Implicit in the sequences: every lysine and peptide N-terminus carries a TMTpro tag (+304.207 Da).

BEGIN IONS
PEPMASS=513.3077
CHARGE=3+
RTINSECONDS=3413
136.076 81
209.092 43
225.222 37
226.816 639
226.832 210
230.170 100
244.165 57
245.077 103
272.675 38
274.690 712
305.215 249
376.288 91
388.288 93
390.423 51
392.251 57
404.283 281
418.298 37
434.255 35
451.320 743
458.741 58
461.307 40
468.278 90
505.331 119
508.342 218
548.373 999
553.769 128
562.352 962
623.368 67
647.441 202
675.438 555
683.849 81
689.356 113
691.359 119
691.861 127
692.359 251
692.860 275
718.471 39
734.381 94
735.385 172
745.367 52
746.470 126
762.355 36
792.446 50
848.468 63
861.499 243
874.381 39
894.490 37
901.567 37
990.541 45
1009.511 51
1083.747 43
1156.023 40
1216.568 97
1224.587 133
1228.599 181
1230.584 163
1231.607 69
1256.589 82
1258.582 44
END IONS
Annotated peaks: {"int(DE)": 245.077, "y2^2+": 274.690, "intact tag": 305.215, "a1": 376.288, "b1": 404.283, "y1": 451.320, "b2": 505.331, "y2": 548.373, "b3": 562.352, "a4": 647.441, "b4": 675.438, "b5": 746.470, "y4": 792.446, "b6": 861.499, "b7": 990.541}
Sequences that fit:
1. VTGLADEPK | 0.99
Modifications: only the fixed ones; Monoisotopic mass: 1536.9009 Da; Backbone bonds with an ion: 8 of 8; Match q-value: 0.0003; Stretches of unproven order: none

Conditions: Proteins were proteolysed with trypsin. Note that the instrument was Orbitrap Fusion Lumos.